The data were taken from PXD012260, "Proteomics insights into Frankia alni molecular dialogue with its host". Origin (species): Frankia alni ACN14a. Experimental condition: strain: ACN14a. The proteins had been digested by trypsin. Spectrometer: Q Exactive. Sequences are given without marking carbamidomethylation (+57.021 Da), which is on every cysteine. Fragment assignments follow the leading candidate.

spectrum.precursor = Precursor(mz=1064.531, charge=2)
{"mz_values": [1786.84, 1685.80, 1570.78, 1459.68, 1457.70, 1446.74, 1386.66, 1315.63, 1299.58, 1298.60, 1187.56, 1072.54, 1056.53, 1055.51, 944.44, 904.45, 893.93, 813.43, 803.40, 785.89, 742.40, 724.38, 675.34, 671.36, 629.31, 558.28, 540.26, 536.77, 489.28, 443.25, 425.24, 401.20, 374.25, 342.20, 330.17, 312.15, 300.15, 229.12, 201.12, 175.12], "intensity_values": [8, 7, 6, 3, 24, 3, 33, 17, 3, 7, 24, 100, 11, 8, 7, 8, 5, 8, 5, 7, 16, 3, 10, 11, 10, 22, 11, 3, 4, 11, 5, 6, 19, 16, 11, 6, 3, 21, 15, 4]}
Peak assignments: 374.25 y3, 489.28 y4, 675.34 y6, 803.40 y7, 904.45 y8, 1072.54 y10, 536.77 y10 2+, 1187.56 y11, 1315.63 y12, 1386.66 y13, 1457.70 y14, 1570.78 y15, 785.89 y15 2+, 1685.80 y16, 1786.84 y17, 893.93 y17 2+, 229.12 b2, 342.20 b3, 443.25 b4, 558.28 b5, 671.36 b6, 742.40 b7, 813.43 b8, 1056.53 b10, 1298.60 y12-NH3, 425.24 b4-H2O, 540.26 b5-H2O, 724.38 b7-H2O, 201.12 a2, 1055.51 precursor-H2O 2+, 300.15 internal-DLA, 312.15 internal-ITD-H2O, 330.17 internal-ITD, 401.20 internal-TDLA
Top hit: DIITDLAAQDPATQGEDARK, firm, 99%
Mods: none | Matched intensity: 94% | Backbone bonds with an ion: 14 of 19 | Protein's organism: Frankia alni | Stretches of unproven order: D1-I2, P11-A12, G15-E16, A18-K20